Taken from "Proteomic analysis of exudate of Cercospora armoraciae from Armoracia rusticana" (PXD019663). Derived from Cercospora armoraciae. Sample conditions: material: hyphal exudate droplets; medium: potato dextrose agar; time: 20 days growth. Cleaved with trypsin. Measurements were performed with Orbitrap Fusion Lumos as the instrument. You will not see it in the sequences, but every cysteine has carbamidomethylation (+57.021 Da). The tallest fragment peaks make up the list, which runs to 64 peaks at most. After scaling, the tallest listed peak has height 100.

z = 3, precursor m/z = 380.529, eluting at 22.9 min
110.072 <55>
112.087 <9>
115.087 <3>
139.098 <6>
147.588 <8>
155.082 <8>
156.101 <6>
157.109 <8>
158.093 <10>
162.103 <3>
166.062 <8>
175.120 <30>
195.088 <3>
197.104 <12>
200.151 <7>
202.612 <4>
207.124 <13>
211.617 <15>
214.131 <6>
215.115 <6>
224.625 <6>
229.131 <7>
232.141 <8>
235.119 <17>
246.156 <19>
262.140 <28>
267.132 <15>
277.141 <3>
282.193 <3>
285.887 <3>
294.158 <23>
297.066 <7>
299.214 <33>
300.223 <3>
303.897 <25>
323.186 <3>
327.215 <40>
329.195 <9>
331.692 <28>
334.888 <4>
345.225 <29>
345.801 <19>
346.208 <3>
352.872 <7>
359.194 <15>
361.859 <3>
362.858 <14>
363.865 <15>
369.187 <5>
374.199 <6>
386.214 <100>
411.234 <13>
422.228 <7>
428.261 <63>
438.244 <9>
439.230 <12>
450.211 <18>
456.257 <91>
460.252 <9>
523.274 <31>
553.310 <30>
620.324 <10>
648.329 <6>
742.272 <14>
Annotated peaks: y1 +R 175.12; y2 +A 246.16; y4 +GM[Oxidation] 450.21; b2 +RG 214.13; b3 +I 327.22; b4 +E 456.26; b5 +P 553.31; b7^2 +HG 374.20; y1-18 157.11; y1-17 158.09; y2-17 229.13; y3-64 329.20; y4-64 386.21; y5-64 523.27; y6-64 620.32; b2-17 197.10; b4-18 438.24; b4-17 439.23; a4 428.26; immonium H 110.07; immonium R-17 112.09
Candidate peptides:
  RGIEPHGM[Oxidation]AR [near certain]
Modifications: oxidation on M8; Calculated monoisotopic mass: 1138.5666 Da; Bonds covered: 8 of 9; Order not fixed by the main ion series: R1-G2